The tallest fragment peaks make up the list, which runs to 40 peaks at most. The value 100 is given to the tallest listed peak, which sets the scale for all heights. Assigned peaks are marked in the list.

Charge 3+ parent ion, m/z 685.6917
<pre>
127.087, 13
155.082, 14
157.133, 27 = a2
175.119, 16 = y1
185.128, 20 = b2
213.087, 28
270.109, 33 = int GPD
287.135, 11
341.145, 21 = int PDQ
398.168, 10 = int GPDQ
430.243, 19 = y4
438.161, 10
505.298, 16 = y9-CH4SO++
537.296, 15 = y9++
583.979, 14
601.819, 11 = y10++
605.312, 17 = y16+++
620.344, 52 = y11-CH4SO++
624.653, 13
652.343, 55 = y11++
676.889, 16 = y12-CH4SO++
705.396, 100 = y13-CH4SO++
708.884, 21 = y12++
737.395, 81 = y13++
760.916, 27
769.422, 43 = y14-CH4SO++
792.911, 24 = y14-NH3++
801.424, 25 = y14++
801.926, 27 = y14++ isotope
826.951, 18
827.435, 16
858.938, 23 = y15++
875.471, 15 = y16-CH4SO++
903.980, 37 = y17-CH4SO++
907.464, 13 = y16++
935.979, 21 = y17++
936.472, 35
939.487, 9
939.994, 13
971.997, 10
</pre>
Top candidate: LAGPDQGITEILM(+15.99)NRPSAR - 0.99
Modifications: oxidation on M13; Elemental formula: C86H147N27O29S; Calculated mass: 2054.0579 Da; Bonds covered: 11 of 18; Order not fixed by the main ion series: L1-A2, I11-R15, P16-A18

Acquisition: organism=Homo sapiens. Fragmentation was carried out by HCD.